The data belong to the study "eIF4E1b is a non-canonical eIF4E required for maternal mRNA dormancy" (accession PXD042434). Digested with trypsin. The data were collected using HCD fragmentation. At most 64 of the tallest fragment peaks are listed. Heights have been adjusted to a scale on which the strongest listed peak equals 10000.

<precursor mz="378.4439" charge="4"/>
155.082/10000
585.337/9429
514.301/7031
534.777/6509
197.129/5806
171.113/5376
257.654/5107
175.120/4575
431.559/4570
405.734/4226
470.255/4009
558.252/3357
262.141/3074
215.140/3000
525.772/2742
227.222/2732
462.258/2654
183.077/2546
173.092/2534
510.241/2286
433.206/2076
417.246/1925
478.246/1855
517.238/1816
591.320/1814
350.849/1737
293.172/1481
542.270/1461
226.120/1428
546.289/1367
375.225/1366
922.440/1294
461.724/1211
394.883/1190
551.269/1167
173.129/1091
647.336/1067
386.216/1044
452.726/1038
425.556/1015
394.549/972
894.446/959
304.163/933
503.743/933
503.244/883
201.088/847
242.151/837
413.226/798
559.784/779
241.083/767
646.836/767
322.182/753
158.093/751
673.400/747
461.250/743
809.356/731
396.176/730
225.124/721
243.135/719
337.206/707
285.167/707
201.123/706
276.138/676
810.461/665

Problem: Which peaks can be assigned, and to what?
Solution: 173.092 a2; 183.077 b2-H2O; 201.088 b2; 337.206 y5^2; 394.549 y9^3; 394.883 y9^3 M+1; 405.734 y6^2; 461.250 y7-H2O^2; 470.255 y7^2; 525.772 y8-H2O^2; 534.777 y8^2; 551.269 internal HREQ; 591.320 y9^2; 646.836 y10-H2O^2; 647.336 y10-H2O^2 M+1; 673.400 y5; 810.461 y6

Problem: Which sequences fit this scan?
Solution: EAELEEHREQIK (confidence 99%)